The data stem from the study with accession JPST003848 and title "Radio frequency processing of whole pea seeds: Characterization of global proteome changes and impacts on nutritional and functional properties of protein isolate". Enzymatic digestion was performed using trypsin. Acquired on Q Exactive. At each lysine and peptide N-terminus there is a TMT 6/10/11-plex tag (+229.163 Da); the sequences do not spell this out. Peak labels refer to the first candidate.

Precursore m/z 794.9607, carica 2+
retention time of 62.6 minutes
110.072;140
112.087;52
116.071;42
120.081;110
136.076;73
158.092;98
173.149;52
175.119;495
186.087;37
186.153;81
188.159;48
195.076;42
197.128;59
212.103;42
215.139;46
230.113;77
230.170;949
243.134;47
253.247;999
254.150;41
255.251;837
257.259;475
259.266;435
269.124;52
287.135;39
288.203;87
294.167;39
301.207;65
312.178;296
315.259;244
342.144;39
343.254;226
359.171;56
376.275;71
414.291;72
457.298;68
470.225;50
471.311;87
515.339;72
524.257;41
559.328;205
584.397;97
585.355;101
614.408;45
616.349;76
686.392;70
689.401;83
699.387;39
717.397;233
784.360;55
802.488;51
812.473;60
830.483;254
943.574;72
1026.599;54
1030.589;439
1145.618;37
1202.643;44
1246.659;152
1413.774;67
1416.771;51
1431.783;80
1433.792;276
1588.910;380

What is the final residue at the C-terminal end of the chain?
Arginine [R].

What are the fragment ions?
imm R-NH3 at 112.087, y1-NH3 at 158.092, y1 at 175.119, tag ion at 230.170, y2-NH3 at 287.135, a1 at 315.259, b1 at 343.254, b3 at 559.328, b4 at 616.349, a5 at 689.401, b5-H2O at 699.387, b5 at 717.397, a6 at 802.488, b6-H2O at 812.473, b6 at 830.483, b7 at 943.574, b8-H2O at 1026.599, y9 at 1030.589, y10 at 1145.618, y11 at 1246.659, precursor at 1588.910

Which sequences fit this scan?
ITDGTLLTQIER
ID confidence: high, 99%

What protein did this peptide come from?
Coatomer subunit gamma (KIW84_050184, A0A9D4WKY3, Pisum sativum), residues 133 to 144 (not unique: other genes encoding it, 1).

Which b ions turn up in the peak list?
b1, b3, b4, b5, b6 and b7.

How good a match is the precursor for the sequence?
From the calculated m/z, 794.9590, an error of +2.1 ppm follows.